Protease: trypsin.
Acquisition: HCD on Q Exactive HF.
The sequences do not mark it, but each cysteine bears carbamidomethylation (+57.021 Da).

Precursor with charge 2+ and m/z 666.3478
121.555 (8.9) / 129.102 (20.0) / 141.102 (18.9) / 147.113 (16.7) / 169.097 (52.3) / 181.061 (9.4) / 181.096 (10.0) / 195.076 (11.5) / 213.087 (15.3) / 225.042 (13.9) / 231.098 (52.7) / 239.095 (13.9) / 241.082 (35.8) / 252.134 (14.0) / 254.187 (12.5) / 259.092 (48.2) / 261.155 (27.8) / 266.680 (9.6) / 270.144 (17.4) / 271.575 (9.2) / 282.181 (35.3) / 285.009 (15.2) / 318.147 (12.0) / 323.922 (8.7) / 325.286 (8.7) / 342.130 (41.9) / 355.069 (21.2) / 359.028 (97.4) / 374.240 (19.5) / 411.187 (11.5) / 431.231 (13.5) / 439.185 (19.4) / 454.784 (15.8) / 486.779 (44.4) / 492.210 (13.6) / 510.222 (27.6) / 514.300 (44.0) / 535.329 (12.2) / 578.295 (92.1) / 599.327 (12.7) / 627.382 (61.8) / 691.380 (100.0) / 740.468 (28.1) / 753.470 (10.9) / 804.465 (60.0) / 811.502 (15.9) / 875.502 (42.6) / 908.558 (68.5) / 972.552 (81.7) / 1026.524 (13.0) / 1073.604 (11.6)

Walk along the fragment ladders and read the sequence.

Precursor (2+) at m/z 666.3478: neutral mass 1330.681 Da.

Here is the y series, read from the C-terminus and starting from water plus a proton (19.018):
y1 147.113: +128.095 = K
y2 261.155: +114.042 = N
y3 374.240: +113.085 = L/I
y5 578.295: +204.055 = perhaps G + M(+15.99) (order unknown)
y6 691.380: +113.085 = L/I
y7 804.465: +113.085 = L/I
y8 875.502: +71.037 = A
y9 972.552: +97.050 = P
y10 1073.604: +101.052 = T
Step from the final y ion to the whole peptide (MH+): 258.08 = tentatively E + E

Together the steps give {258.08}TPALL{204.055}LNK, with each open stretch written as its mass. Leu and Ile weigh the same, so both are written L.

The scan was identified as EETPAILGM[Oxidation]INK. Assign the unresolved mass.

- EE: calculated 258.085, observed 258.08
- GM[Oxidation]: calculated 204.057, observed 204.055
Peptide mass: 1330.680 Da (calculated).

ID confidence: very strong, 99%
Interpreted peaks: 147.113 y1; 261.155 y2; 374.240 y3; 578.295 y5; 691.380 y6; 804.465 y7; 875.502 y8; 972.552 y9; 486.779 y9^2; 1073.604 y10; 259.092 b2; 129.102 y1-H2O; 514.300 y5-CH4SO; 627.382 y6-CH4SO; 740.468 y7-CH4SO; 811.502 y8-CH4SO; 908.558 y9-CH4SO; 454.784 y9-CH4SO^2; 241.082 b2-H2O; 342.130 b3-H2O; 439.185 b4-H2O; 510.222 b5-H2O; 231.098 a2; 141.102 int PA-CO; 169.097 int PA; 252.134 int TPA-H2O; 270.144 int TPA; 282.181 int PAI; 318.147 int LGM[Oxidation]; 431.231 int ILGM[Oxidation]